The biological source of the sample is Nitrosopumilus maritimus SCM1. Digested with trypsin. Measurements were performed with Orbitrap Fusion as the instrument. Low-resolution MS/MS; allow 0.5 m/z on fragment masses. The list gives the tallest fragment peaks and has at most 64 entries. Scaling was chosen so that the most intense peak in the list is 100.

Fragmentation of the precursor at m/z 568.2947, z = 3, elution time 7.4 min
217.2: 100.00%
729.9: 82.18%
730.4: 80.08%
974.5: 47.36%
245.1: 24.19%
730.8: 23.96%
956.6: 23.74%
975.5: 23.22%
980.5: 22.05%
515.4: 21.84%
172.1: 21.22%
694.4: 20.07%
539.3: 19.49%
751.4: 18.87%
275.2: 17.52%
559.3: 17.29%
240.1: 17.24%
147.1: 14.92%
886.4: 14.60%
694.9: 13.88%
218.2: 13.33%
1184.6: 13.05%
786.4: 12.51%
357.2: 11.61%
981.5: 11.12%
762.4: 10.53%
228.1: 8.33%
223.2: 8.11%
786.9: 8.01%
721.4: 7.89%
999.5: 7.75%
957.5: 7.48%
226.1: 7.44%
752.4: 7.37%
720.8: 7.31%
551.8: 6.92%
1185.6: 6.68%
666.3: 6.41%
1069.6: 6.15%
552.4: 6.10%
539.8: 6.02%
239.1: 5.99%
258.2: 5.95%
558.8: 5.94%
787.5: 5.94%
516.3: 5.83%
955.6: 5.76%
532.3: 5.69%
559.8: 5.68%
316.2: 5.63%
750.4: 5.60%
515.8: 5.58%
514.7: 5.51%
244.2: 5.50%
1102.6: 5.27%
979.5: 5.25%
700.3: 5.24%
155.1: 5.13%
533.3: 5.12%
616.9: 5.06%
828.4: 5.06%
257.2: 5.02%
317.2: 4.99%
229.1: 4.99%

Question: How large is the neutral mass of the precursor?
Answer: 1701.862 Da; that is (m/z − 1.00728) times 3.

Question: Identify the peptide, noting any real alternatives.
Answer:
- MIAGVEKPDSGEVDKK: 99%

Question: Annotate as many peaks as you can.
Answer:
- a2, 217.2
- y14²⁺, 729.9
- y9, 974.5
- b2, 245.1
- y9+i, 975.5
- y13²⁺, 694.4
- y2, 275.2
- y1, 147.1
- y15²⁺, 786.4
- y7, 762.4
- y14-H2O²⁺, 720.8
- y10²⁺, 551.8
- y2-NH3, 258.2
- b3, 316.2
- b10²⁺, 514.7
- y10, 1102.6
- y2-H2O, 257.2

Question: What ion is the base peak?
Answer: m/z 217.2, ion a2, the first 2 residues (MI), charge 1+, minus CO.